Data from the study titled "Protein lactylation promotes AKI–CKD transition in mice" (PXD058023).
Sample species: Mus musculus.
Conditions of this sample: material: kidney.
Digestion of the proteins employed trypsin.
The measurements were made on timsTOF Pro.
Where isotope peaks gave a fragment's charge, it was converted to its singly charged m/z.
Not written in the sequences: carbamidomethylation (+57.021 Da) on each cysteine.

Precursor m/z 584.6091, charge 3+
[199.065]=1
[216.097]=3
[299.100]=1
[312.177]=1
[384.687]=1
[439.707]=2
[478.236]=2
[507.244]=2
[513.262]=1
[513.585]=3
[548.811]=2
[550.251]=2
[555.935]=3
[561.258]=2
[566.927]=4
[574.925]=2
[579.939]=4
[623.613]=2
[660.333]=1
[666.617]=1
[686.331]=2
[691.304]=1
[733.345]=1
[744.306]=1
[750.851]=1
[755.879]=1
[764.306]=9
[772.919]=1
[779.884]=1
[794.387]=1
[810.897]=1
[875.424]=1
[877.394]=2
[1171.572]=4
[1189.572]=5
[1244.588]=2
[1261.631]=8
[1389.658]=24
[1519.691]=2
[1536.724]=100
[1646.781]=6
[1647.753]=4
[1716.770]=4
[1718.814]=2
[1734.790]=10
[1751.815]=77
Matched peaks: 1536.72 is y11, 1751.82 is prec, 1389.66 is y10, 764.31 is y5, 1646.78 is y12-H2O, 1189.57 is y8, 1647.75 is y12-NH3, 1171.57 is y8-H2O, 216.10 is b2, 1519.69 is y11-NH3, 877.39 is y6, 686.33 is y10-H2O++, 691.30 is b6, 312.18 is y2, 513.26 is internal EAQK[Propionyl], 875.42 is b7
Candidate sequences:
1) SQFEAQK[Propionyl]ICYEHR: highly likely, 90%
Calculated mass: 1750.8097 Da; Mass error: -2.4 ppm; Bonds covered: 7 of 12; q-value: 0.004; From protein: Isocitrate dehydrogenase [NADP] cytoplasmic (Idh1, O88844); Organism: Mus musculus; Precursor neutral mass: 1750.805 Da; Residues whose order the peaks leave open: S1-Q2, E4-A5, C9-E11, H12-R13